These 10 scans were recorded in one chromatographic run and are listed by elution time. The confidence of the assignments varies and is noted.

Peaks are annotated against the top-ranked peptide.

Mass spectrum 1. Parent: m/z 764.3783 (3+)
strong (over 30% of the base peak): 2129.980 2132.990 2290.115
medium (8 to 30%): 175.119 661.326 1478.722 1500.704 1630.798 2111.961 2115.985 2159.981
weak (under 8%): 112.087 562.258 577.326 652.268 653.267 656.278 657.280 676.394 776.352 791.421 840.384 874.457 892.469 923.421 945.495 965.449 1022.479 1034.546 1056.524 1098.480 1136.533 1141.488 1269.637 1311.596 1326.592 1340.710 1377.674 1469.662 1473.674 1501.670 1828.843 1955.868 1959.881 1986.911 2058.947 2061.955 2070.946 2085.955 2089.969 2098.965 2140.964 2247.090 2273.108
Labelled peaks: 175.119 y1 +R, 562.258 y5, 661.326 y6 +V, 776.352 y7 +D, 923.421 y8 +F, 1136.533 y11 +GGV, 1377.674 y14 +AAV, 1478.722 y15 +T, 1828.843 y19, 965.449 y20²⁺ +T, 577.326 b4, 676.394 b5 +V, 1056.524 b9, 1269.637 b12 +VGG, 1630.798 b15 +VFD, 112.087 imm. R-NH3
Putative peptide: [TMTpro]-GTGGVDTAAVGGVFDVSNADR + a sodium ion in place of a proton (+21.982 Da) (site open) 0.90
Protein match: Creatine kinase B-type (Ckb, P07335)

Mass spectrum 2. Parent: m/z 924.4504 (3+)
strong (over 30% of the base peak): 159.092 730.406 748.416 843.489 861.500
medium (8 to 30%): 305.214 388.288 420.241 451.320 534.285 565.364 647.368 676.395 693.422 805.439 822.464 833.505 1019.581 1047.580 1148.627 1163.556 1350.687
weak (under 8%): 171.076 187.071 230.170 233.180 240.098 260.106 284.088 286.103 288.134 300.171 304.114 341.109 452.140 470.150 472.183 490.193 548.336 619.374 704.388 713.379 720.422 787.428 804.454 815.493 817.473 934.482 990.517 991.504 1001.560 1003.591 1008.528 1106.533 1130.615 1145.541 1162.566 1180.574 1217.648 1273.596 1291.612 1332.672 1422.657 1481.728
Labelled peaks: no ion series assigned
Putative peptide: unidentified

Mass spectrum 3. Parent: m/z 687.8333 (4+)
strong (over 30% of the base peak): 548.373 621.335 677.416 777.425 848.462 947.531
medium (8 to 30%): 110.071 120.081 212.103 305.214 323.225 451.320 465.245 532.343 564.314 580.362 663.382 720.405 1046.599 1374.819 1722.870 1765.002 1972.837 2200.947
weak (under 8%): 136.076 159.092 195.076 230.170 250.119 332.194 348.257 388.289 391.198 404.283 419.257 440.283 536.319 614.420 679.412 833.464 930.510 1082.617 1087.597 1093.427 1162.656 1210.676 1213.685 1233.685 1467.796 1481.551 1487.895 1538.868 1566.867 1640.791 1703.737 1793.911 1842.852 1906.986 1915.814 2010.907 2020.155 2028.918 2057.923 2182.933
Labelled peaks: 451.320 y1 +K[TMTpro], 548.373 y2 +P, 1640.791 y12, 1842.852 y14 +SD, 2028.918 y16 +GE, 465.245 b1 +[TMTpro]-C[Carbamidomethyl], 564.314 b2 +V, 621.335 b3 +G, 720.405 b4 +V, 777.425 b5 +G, 1915.814 b15, 1972.837 b16 +G, 2200.947 b18 +ID, 2010.907 y16-H2O, 2182.933 b18-H2O, 536.319 a2, 159.092 imm. W, 305.214 intact tag
Putative peptide: [TMTpro]-C[Carbamidomethyl]VGVGESDGSIWNPDGIDPK[TMTpro] with a calcium ion in place of two protons (+37.947 Da); the site is not settled 0.90
Protein match: Glutamate dehydrogenase 1, mitochondrial (Glud1, P10860)

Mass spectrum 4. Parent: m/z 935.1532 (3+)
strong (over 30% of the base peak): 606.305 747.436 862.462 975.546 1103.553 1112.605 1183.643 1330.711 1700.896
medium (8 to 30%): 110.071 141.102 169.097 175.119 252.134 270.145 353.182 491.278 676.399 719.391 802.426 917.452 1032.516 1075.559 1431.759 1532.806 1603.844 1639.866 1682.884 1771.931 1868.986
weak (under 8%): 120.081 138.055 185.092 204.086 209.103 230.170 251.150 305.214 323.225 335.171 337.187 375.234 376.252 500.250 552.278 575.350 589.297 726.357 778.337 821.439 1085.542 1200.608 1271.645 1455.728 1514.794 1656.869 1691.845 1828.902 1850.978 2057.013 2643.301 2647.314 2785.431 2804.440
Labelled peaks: 175.119 y1 +R, 375.234 y3 +LS, 575.350 y5 +TV, 676.399 y6 +T, 747.436 y7 +A, 862.462 y8 +D, 975.546 y9 +L, 1112.605 y10 +H, 1183.643 y11 +A, 1330.711 y12 +F, 1431.759 y13 +T, 1532.806 y14 +T, 1603.844 y15 +A, 802.426 y15²⁺, 1700.896 y16 +P, 1771.931 y17 +A, 1868.986 y18 +P, 376.252 b1 +[TMTpro]-A, 491.278 b2 +D, 606.305 b3 +D, 719.391 b4 +L, 1032.516 b7 +TDP, 1103.553 b8 +A, 1200.608 b9 +P, 1271.645 b10 +A, 1691.845 b14, 1828.902 b15 +H, 2057.013 b17 +LD, 1514.794 y14-H2O, 1682.884 y16-H2O, 1850.978 y18-H2O, 917.452 b6-H2O, 1085.542 b8-H2O, 1455.728 b12-H2O, 1075.559 a8, 141.102 int. PA-CO, 169.097 int. PA, 209.103 int. AH, 251.150 int. HL, 252.134 int. PAT-H2O, 270.145 int. PAT, 337.187 int. PAPA, 589.297 int. PATTFA, 110.071 imm. H, 120.081 imm. F, 305.214 intact tag
Putative peptide: [TMTpro]-ADDLTDPAPATTFAHLDATTVLSR 0.99
Modified residues: a TMTpro tag on the N-terminus | Formula: C116[13C]7H196N30[15N]2O42 | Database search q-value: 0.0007

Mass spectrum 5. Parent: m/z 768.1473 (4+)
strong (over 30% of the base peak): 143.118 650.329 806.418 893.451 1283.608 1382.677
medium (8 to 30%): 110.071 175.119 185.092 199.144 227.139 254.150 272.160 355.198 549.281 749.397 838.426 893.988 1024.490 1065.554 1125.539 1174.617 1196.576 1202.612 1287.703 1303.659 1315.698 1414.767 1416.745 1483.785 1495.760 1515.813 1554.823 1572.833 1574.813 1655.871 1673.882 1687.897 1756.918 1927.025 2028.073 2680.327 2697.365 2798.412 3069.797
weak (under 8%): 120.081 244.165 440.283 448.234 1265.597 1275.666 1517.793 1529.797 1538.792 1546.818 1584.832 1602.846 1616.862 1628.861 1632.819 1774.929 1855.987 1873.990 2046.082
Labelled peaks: 175.119 y1 +R, 448.234 y3 +C[Carbamidomethyl]L, 549.281 y4 +T, 650.329 y5 +T, 749.397 y6 +V, 806.418 y7 +G, 893.451 y8 +S, 1024.490 y9 +M, 1125.539 y10 +T, 1196.576 y11 +A, 1283.608 y12 +S, 1382.677 y13 +V, 1495.760 y14 +L, 1574.813 b11, 1687.897 b12 +L, 893.988 b13²⁺ +V, 1873.990 b14 +S, 2046.082 b16 +AT, 1265.597 y12-H2O, 1855.987 b14-H2O, 1927.025 b15-H2O, 2028.073 b16-H2O, 1546.818 a11, 110.071 imm. H
Putative peptide: [TMTpro]-LTTPTYGDLNH[Carbamidomethyl]LVSATMSGVTTC[Carbamidomethyl]LR 0.55; else [TMTpro]-LTTPTYGD[Carbamidomethyl]LNHLVSATMSGVTTC[Carbamidomethyl]LR 0.15
The peaks do not settle the modification site.

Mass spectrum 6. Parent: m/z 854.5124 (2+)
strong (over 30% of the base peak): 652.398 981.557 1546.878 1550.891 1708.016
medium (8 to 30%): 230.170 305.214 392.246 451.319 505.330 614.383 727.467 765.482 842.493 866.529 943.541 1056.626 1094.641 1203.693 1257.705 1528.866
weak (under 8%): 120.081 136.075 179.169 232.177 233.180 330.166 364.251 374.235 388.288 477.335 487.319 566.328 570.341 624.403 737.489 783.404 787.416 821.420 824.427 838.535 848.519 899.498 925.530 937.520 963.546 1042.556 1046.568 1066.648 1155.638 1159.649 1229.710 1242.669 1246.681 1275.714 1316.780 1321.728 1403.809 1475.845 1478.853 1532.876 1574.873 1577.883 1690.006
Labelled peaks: 451.319 y1 +K[TMTpro], 614.383 y2 +Y, 727.467 y3 +L, 842.493 y4 +D, 943.541 y5 +T, 1056.626 y6 +L, 1203.693 y7 +F, 1316.780 y8 +L, 392.246 b1 +[TMTpro]-S, 505.330 b2 +L, 652.398 b3 +F, 765.482 b4 +L, 866.529 b5 +T, 981.557 b6 +D, 1094.641 b7 +L, 1257.705 b8 +Y, 925.530 y5-H2O, 487.319 b2-H2O, 848.519 b5-H2O, 963.546 b6-H2O, 364.251 a1, 477.335 a2, 624.403 a3, 737.489 a4, 838.535 a5, 1066.648 a7, 1229.710 a8, 1708.016 precursor, 330.166 int. LTD, 120.081 imm. F, 136.075 imm. Y, 305.214 intact tag
Putative peptide: [TMTpro]-SLFLTDLYK[TMTpro] 0.99
Modified residues: a TMTpro tag on the N-terminus and a TMTpro tag on K9 | Formula: C69[13C]14H132N12[15N]4O21 | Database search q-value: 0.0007

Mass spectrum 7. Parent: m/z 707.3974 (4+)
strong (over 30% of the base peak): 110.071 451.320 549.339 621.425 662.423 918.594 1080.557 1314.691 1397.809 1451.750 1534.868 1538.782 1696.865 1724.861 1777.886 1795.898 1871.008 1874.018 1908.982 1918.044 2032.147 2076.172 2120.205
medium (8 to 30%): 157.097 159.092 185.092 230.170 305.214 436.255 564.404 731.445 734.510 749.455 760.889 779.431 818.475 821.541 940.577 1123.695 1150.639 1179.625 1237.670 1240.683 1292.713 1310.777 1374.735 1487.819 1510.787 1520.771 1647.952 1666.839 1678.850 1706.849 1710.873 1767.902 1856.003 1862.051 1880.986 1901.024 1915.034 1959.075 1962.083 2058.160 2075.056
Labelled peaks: no ion series assigned
Putative peptide: not identified

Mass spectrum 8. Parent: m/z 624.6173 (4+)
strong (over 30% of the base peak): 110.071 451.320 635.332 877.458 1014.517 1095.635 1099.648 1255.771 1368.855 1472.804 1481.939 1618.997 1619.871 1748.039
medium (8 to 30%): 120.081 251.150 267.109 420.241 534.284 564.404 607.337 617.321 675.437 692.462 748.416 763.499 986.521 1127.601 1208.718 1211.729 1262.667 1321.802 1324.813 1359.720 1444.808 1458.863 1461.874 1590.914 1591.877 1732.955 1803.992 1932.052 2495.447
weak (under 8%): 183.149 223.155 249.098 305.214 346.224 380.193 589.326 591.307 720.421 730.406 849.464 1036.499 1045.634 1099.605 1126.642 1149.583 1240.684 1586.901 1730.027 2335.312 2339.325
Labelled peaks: no ion series assigned
Putative peptide: unknown

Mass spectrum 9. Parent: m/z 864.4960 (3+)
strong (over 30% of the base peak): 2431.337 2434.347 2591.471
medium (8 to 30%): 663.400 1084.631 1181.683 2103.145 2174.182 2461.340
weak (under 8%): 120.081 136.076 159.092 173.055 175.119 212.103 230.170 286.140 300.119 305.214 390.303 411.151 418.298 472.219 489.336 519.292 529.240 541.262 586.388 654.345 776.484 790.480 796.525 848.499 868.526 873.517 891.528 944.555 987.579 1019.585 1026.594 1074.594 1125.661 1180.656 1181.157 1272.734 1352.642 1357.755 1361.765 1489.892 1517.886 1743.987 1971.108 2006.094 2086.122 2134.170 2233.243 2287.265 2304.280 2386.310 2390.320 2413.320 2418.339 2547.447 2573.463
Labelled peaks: 175.119 y1 +R, 848.499 y7, 1074.594 y9 +PE, 2006.094 y18, 2103.145 y19 +P, 2174.182 y20 +A, 418.298 b1 +[TMTpro]-L, 489.336 b2 +A, 586.388 b3 +P, 796.525 b5 +PL, 1517.886 b12, 1743.987 b14 +PE, 1971.108 b16 +VQ, 2134.170 b17 +Y, 2233.243 b18 +V, 2304.280 b19 +A, 1352.642 y12-NH3, 2086.122 y19-NH3, 2287.265 b19-NH3, 390.303 a1, 1489.892 a12, 2591.471 precursor, 136.076 imm. Y, 305.214 intact tag
Putative peptide: [TMTpro]-LAPPLVTLLSGEPEVQYVALR, carrying a sodium ion in place of a proton (+21.982 Da) at an undetermined site 0.90
Protein match: AP-2 complex subunit beta (Ap2b1, P62944)

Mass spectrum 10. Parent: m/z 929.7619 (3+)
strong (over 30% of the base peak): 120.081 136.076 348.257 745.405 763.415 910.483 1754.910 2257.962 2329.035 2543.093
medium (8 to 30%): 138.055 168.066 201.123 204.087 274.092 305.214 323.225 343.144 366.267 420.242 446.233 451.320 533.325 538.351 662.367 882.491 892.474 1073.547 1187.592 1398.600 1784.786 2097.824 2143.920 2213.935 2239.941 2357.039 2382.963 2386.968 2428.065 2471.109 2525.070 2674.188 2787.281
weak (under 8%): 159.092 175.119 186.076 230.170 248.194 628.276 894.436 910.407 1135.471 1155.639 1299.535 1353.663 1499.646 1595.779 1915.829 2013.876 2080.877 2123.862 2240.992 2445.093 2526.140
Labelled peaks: 1299.535 y11, 1398.600 y12 +V, 1499.646 y13 +T, 420.242 b1 +[TMTpro]-D, 533.325 b2 +I, 662.367 b3 +E, 763.415 b4 +T, 910.483 b5 +F, 1073.547 b6 +Y, 1187.592 b7 +N, 1784.786 b12, 1915.829 b13 +M, 2143.920 b15 +PM, 2257.962 b16 +N, 2357.039 b17 +V, 2428.065 b18 +A, 2543.093 b19 +D, 745.405 b4-H2O, 892.474 b5-H2O, 2239.941 b16-H2O, 2525.070 b19-H2O, 882.491 a5, 2329.035 a17, 2787.281 precursor, 201.123 int. TV, 343.144 int. PMN, 628.276 int. PMNVAD, 120.081 imm. F, 136.076 imm. Y, 305.214 intact tag
Putative peptide: [TMTpro]-DIETFYNTTVEEMPMNVADLI plus a calcium ion in place of two protons (+37.947 Da), site not determined 0.90
Protein match: Eukaryotic initiation factor 4A-II (Eif4a2, Q5RKI1)

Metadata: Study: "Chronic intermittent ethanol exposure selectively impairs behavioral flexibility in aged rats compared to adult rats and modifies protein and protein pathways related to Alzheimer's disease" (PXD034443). The origin of the sample is Rattus norvegicus. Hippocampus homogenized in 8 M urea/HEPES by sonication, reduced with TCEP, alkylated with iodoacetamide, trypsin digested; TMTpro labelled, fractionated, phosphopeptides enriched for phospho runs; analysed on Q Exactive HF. Experimental condition: material: hippocampus; time: aged (70 weeks old at start); tmt mix: ethanol gavage and water gavage rats; fraction: 19. Enzyme used for proteolysis: trypsin. Data acquired on Q Exactive HF.